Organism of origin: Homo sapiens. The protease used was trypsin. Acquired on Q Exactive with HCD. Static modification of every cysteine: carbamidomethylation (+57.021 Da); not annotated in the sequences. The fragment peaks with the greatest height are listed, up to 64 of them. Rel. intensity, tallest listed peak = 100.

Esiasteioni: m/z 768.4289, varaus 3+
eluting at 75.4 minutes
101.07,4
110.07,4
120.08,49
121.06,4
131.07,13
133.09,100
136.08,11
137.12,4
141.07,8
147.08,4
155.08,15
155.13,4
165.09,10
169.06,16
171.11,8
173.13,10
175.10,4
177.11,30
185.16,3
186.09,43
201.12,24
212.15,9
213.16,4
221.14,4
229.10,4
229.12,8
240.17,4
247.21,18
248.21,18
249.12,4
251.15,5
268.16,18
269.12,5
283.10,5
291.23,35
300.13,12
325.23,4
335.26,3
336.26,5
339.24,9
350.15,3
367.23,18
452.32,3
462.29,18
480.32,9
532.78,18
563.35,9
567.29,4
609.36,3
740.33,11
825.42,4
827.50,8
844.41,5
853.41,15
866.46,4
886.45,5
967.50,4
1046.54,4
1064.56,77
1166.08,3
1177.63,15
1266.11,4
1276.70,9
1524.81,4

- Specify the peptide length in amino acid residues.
  Its length is 21 residues.

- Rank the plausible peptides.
  ANNPGIVLTFVLPTEQFHLGK(+8.01), very strong

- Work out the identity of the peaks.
  imm(Q) 101.07
imm(H) 110.07
imm(F) 120.08
y1-H2O 137.12
y1 155.13
b2-NH3 169.06
b2 186.09
y2 212.15
PGI internal 268.16
NPG internal 269.12
b3-NH3 283.10
b3 300.13
y3 325.23
PGIV internal 367.23
y4 462.29
PGIVL internal 480.32
y9²⁺ 532.78
b6 567.29
y5 609.36
PTEQFH internal 740.33
y7 866.46
y8 967.50
b19²⁺ 1046.54
y9 1064.56
y10 1177.63
y11 1276.70
y13 1524.81